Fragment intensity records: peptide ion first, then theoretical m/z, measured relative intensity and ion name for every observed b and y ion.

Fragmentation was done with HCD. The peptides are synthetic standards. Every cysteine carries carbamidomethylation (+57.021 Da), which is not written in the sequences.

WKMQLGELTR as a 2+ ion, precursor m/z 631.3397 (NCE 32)
175.119	8	y1
276.167	2	y2
315.182	14	b2
389.251	6	y3
446.222	11	b3
474.253	1	y8++
518.293	3	y4
538.300	26	y9++
574.281	2	b4
575.315	27	y5
687.365	2	b5
688.399	22	y6
816.457	30	y7
947.498	100	y8
1075.593	5	y9
1087.560	2	b9

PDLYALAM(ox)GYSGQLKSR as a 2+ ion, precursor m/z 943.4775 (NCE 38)
175.119	21	y1
213.087	100	b2
262.151	9	y2
326.171	69	b3
390.246	8	y3
489.234	16	b4
503.330	6	y4
560.271	16	b5
673.356	3	b6
688.410	9	y6
775.442	15	y7
938.505	9	y8
995.527	33	y9
1142.562	4	y10
1213.599	9	y11
1326.683	6	y12
1397.721	2	y13

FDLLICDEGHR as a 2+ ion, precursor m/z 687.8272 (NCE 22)
175.119	36	y1
263.103	8	b2
376.187	55	b3
489.271	47	b4
498.242	17	y4
500.237	20	y8++
556.779	66	y9++
602.355	16	b5
613.269	15	y5
773.299	100	y6
886.384	81	y7
999.468	26	y8

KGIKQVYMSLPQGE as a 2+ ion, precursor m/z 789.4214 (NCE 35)
148.060	9	y1
186.124	2	b2
205.082	4	y2
299.208	8	b3
333.140	14	y3
409.250	2	b7++
427.303	10	b4
430.193	100	y4
474.770	1	b8++
518.286	1	b9++
543.277	4	y5
555.361	3	b5
574.828	2	b10++
654.430	9	b6
715.895	1	b13++
817.493	6	b7
948.534	6	b8
1035.566	9	b9
1148.650	26	b10

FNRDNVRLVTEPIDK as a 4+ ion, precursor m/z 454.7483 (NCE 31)
147.113	61	y1
236.642	71	y4++
262.140	75	y2
267.127	2	b4++
301.491	2	b7+++
339.186	8	b8+++
351.687	2	y6++
375.224	32	y3
390.568	2	y10+++
405.891	4	b10+++
428.582	3	y11+++
451.733	31	b7++
472.277	100	y4
508.275	30	b8++
518.951	6	b13+++
518.958	6	y13+++
533.247	3	b4
535.814	5	y9++
556.972	35	y14+++
557.809	55	b9++
608.333	67	b10++
672.855	51	b11++
702.367	4	y6

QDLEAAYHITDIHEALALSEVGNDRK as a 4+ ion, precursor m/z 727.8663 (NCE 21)
147.113	16	y1
244.093	80	b2
295.156	9	y5++
303.214	30	y2
344.690	24	y6++
357.177	28	b3
452.728	10	y8++
464.712	9	b8++
486.219	14	b4
521.254	14	b9++
551.297	100	y15+++
589.305	44	y5
628.294	8	b6
631.311	19	b17+++
636.849	9	y12++
661.016	19	y18+++
688.374	28	y6
701.370	31	y13++
706.703	56	y19+++
761.057	34	y20+++
769.900	20	y14++
784.736	40	y21+++
808.415	72	y22+++
826.442	13	y15++
851.430	82	y23+++
889.124	79	y24+++
904.448	17	y8
927.466	24	y25+++
934.479	38	y17++
991.021	15	y18++

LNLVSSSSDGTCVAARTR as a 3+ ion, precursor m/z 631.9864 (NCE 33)
175.119	3	y1
228.134	45	b2
276.167	1	y2
341.218	18	b3
417.224	1	y7++
432.268	1	y3
440.287	1	b4
467.748	1	y8++
496.259	36	y9++
553.772	1	y10++
574.342	1	y5
597.288	4	y11++
640.804	7	y12++
684.320	17	y13++
727.836	100	y14++
777.370	48	y15++
833.912	32	y16++
890.934	8	y17++
991.510	1	y9

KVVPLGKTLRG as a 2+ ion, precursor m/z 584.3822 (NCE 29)
228.171	5	b2
327.239	31	b3
421.266	26	y8++
424.292	2	b4
446.272	2	y4
470.801	36	y9++
520.335	5	y10++
631.389	7	y6
744.473	5	y7
841.525	100	y8
940.594	20	y9
1039.662	9	y10

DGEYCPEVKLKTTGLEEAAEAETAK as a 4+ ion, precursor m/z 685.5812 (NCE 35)
147.113	72	y1
173.056	47	b2
218.150	26	y2
302.098	97	b3
319.198	39	y3
448.240	30	y4
465.162	20	b4
519.277	75	y5
648.320	87	y6
719.357	100	y7
790.394	74	y8
919.437	36	y9
1058.063	13	y20++

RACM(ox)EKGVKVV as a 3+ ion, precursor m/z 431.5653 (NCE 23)
118.086	26	y1
217.155	18	y2
228.146	2	b2
315.221	5	y6++
425.189	4	b7++
474.723	19	b8++
501.340	8	y5
535.212	5	b4
538.771	100	b9++
588.305	68	b10++
629.434	3	y6
664.254	14	b5
948.439	6	b8

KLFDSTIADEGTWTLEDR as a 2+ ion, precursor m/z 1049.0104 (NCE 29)
175.119	49	y1
242.186	16	b2
290.146	25	y2
389.255	24	b3
419.188	18	y3
504.282	63	b4
532.273	18	y4
591.314	14	b5
633.320	29	y5
692.361	25	b6
805.445	55	b7
819.400	18	y6
876.483	27	b8
920.447	8	y7
977.469	58	y8
991.509	31	b9
1106.511	61	y9
1120.552	9	b10
1221.538	50	y10
1292.575	100	y11
1405.659	29	y12
1506.707	10	y13
1593.739	9	y14